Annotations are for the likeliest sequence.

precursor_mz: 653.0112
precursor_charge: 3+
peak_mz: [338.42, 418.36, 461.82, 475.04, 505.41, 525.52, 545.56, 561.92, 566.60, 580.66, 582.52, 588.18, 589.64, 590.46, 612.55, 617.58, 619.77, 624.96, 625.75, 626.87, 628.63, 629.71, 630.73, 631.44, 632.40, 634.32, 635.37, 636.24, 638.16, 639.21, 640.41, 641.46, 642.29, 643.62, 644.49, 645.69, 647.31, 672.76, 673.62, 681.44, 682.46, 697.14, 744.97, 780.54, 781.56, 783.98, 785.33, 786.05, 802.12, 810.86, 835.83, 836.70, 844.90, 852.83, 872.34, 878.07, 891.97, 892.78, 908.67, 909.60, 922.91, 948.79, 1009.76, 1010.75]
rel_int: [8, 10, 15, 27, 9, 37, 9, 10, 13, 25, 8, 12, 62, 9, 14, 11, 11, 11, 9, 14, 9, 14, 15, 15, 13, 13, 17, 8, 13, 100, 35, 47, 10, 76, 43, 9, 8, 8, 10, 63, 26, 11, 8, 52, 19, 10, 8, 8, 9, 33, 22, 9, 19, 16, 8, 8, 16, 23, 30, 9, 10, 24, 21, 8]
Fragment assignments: 338.42 = y2 | 566.60 = y4 | 681.44 = y5 | 780.54 = y6 | 908.67 = y7 | 1009.76 = y8 | 505.41 = y8²⁺ | 561.92 = y9²⁺ | 643.62 = y10²⁺ | 844.90 = y14²⁺ | 922.91 = y15²⁺ | 672.76 = b6 | 948.79 = b8 | 475.04 = b8²⁺ | 589.64 = b10²⁺ | 639.21 = b11²⁺ | 810.86 = b14²⁺ | 744.97 = b13-H2O²⁺ | 525.52 = b5 or b9²⁺ | 835.83 = b7 or y14-H2O²⁺ | 647.31 = p-H2O³⁺ | 682.46 = y5 isotope | 781.56 = y6 isotope | 909.60 = y7 isotope | 1010.75 = y8 isotope
Peptide: LRPGTFYLTQVDDLYR
Match confidence: 99%
Elemental formula: C90H137N23O26
Precursor error: +0.6 ppm
Bonds covered: 10 of 15
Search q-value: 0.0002
Neutral mass: 1956.012 Da

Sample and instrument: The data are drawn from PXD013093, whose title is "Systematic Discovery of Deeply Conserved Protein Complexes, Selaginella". Source organism: Selaginella moellendorffii. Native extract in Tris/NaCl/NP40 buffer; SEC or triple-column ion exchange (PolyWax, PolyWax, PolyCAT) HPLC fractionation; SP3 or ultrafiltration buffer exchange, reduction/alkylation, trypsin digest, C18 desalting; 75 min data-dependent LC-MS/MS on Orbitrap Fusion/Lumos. Experimental condition: run type: fraction series; material: green tissue; extract: native protein extract, size exclusion chromatography; fraction: SEC fraction 12. The digesting enzyme was trypsin. What were the spectra measured on? Orbitrap Fusion Lumos. Low-resolution MS/MS; allow 0.5 m/z on fragment masses.